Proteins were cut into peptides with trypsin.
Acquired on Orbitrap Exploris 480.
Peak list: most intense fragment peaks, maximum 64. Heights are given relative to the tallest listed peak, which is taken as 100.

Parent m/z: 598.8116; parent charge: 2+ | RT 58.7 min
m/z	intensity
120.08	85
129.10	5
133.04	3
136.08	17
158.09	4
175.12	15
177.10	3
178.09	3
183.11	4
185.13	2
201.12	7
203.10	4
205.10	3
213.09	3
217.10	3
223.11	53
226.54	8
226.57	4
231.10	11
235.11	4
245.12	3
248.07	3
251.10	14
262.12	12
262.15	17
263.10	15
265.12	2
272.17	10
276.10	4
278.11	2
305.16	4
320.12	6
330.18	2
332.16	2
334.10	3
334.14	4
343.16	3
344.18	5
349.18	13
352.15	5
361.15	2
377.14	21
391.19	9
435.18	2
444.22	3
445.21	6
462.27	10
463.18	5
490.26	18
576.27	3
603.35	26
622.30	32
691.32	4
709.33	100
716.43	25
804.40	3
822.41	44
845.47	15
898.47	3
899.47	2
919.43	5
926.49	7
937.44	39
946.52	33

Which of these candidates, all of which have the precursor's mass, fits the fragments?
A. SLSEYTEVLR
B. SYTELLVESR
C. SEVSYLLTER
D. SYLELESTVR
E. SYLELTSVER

Choice B (SYTELLVESR).

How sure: 0.99
Fragment matches: immonium Y 136.08 | y1-NH3 158.09 | y1 175.12 | a2 223.11 | y2-NH3 245.12 | b2 251.10 | y2 262.15 | b3-H2O 334.14 | internal TEL 344.18 | b3 352.15 | y3 391.19 | b4-H2O 463.18 | y4 490.26 | b5-H2O 576.27 | y5 603.35 | y6 716.43 | y7 845.47 | y8 946.52